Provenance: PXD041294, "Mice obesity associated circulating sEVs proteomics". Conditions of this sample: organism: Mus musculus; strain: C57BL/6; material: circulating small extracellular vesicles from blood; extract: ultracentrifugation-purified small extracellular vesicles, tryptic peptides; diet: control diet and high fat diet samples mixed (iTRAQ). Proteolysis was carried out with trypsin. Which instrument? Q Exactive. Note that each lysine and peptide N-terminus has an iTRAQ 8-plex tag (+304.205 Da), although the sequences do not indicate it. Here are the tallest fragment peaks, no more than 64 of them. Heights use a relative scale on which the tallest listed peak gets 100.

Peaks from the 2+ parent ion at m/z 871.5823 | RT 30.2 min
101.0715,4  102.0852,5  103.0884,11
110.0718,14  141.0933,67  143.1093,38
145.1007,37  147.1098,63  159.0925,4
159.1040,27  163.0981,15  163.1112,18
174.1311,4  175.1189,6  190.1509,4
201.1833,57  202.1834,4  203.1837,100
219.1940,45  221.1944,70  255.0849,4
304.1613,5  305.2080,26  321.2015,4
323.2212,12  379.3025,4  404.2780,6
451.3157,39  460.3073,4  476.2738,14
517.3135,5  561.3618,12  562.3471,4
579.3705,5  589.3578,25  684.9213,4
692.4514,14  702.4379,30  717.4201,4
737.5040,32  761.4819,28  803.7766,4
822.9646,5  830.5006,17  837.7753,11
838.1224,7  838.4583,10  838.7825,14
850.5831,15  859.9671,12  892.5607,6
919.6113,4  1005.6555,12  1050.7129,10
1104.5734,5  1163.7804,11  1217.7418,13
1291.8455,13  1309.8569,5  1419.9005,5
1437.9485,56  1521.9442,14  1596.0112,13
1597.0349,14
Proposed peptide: KLSLLQK
Confidence in the match: 90%
Modifications: only the fixed ones
Mass error: -5.3 ppm
Explained intensity: 18%
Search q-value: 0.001
Residues whose order the peaks leave open: S3-L4
What each peak is: 451.3157 [y1], 737.5040 [b1], 305.2080 [cleaved tag], 850.5831 [b2], 692.4514 [y3], 1291.8455 [b6], 561.3618 [y2-H2O], 1005.6555 [y6], 1163.7804 [b5], 1050.7129 [b4], 892.5607 [y5], 579.3705 [y2], 919.6113 [b3-H2O], 562.3471 [y2-NH3]